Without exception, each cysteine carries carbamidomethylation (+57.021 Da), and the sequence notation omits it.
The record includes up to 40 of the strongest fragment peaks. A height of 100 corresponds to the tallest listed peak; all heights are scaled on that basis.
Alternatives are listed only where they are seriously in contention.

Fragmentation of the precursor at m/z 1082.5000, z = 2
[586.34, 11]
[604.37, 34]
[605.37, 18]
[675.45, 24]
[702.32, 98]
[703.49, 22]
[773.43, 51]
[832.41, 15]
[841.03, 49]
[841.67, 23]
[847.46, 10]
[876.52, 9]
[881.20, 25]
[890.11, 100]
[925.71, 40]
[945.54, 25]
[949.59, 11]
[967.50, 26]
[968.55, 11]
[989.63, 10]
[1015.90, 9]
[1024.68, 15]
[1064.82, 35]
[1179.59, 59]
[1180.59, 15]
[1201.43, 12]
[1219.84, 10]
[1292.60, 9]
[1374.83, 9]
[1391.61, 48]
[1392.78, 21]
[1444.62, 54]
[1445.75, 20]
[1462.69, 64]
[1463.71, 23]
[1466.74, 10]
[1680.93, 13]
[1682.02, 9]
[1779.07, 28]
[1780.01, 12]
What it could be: {"VSQAPGGTSSISFGDAPPPS[+79.9663]PK": 0.99}
Modifications: phosphorylation on S20
Share of listed intensity explained: 86%
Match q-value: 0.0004
Fragment assignments:
- y6-H3PO4, 604.37
- y7-H3PO4, 675.45
- y6, 702.32
- y6 iso1, 703.49
- y7, 773.43
- y17-H2O²⁺, 832.41
- y18-H3PO4²⁺, 841.03
- y17²⁺, 841.67
- y9-H3PO4, 847.46
- y19-H3PO4²⁺, 876.52
- y18-H2O²⁺, 881.20
- y18²⁺, 890.11
- y19²⁺, 925.71
- y9, 945.54
- b11-H2O, 967.50
- y20²⁺, 989.63
- y11, 1179.59
- y11 iso1, 1180.59
- b13, 1219.84
- y12, 1292.60
- b15, 1391.61
- b15 iso1, 1392.78
- b16-H2O, 1444.62
- b16, 1462.69
- b16 iso1, 1463.71
- y14, 1466.74
- y18-H3PO4, 1680.93
- y18-H3PO4 iso1, 1682.02
- y18, 1779.07
- y18 iso1, 1780.01

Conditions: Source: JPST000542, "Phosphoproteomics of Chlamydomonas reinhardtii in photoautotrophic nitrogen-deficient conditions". Phosphopeptide-enriched digests of Chlamydomonas cells analysed by LC-MS/MS on an LTQ Orbitrap. Sample details: organism: Chlamydomonas reinhardtii; material: cells; genotype: tar1-1 mutant; medium: photoautotrophic, nitrogen-deficient, air with 5% CO2. Digestion was done with trypsin. The instrument used was LTQ Orbitrap. The fragment scans are low resolution (about ±0.5 m/z).